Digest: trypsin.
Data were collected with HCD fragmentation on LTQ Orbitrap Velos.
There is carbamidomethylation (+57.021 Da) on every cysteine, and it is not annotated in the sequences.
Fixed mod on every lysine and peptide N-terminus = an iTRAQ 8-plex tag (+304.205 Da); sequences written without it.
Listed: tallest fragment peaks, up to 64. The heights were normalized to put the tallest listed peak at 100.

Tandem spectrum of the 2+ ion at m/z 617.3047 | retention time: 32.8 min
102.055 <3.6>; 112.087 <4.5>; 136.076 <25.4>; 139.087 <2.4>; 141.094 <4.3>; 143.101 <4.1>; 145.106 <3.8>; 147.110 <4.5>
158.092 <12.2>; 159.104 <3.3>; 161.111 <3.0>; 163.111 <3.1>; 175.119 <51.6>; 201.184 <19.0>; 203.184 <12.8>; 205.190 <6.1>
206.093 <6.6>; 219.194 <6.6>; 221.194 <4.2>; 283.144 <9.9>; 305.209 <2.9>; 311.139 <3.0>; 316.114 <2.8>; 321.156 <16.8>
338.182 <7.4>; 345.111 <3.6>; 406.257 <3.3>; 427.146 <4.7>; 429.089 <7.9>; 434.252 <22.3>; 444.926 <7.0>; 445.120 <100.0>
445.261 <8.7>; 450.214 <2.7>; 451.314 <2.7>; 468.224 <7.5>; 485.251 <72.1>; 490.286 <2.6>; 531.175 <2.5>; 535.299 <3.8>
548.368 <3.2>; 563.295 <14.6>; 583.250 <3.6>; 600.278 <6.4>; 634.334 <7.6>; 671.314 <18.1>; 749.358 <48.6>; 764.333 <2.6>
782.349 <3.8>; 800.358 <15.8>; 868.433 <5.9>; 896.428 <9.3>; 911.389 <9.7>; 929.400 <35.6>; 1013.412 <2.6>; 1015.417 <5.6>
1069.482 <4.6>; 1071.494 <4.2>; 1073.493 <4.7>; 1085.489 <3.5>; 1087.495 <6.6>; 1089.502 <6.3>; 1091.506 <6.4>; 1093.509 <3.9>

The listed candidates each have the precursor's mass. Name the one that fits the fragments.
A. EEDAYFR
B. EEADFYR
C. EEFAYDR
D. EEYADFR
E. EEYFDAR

B, which is EEADFYR.

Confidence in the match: almost certain
Peak identities: imm. E 102.055; imm. R-NH3 112.087; imm. Y 136.076; y1-NH3 158.092; y1 175.119; internal-FY-CO 283.144; whole tag 305.209; internal-FY 311.139; internal-EAD 316.114; y2-NH3 321.156; y2 338.182; a1 406.257; b1 434.252; y3-NH3 468.224; y3 485.251; a2 535.299; b2 563.295; y4-NH3 583.250; y4 600.278; b3 634.334; y5 671.314; b4 749.358; y6-H2O 782.349; y6 800.358; a5 868.433; b5 896.428